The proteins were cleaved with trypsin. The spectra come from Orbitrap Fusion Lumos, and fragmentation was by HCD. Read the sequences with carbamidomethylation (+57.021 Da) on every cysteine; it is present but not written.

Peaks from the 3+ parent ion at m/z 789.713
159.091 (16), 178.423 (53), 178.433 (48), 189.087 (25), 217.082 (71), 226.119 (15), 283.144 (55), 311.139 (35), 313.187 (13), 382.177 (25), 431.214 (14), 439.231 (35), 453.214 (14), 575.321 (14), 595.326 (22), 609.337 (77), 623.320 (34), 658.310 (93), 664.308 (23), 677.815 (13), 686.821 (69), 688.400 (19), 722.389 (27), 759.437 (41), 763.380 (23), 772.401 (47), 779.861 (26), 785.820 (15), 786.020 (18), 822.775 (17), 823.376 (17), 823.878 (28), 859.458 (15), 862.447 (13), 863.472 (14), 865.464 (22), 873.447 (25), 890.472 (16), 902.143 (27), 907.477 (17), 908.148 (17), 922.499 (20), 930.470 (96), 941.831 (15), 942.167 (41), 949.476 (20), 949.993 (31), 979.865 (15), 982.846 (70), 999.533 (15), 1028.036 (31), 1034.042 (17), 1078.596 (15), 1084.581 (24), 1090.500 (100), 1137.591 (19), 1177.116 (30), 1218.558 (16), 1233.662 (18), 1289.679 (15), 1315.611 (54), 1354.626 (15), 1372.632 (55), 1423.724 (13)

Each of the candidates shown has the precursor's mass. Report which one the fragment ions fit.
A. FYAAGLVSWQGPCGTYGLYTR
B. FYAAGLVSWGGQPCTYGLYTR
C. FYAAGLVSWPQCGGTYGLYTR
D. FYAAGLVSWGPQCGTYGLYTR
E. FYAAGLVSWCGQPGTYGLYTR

D fits best.

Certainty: 0.99
Peak annotations:
* 439.231 = y3
* 609.337 = y5
* 772.401 = y6
* 873.447 = y7
* 930.470 = y8
* 1090.500 = y9
* 1218.558 = y10
* 1315.611 = y11
* 658.310 = y11^2
* 1372.632 = y12
* 686.821 = y12^2
* 779.861 = y13^2
* 823.376 = y14^2
* 311.139 = b2
* 382.177 = b3
* 453.214 = b4
* 623.320 = b6
* 722.389 = b7
* 1354.626 = y12-H2O
* 677.815 = y12-H2O^2
* 283.144 = a2
* 595.326 = a6
* 226.119 = int PQ
* 313.187 = int AAGL
* 159.091 = imm. W
* 823.878 = y14^2+i
Probable second peptide in the scan: SELTQQLNALFQDKLGEVNTYAGDLQKK/4 at m/z 788.66, with b2 217.082, b4 431.214, y6 688.400, y7 759.437, y8 922.499, y10 1137.591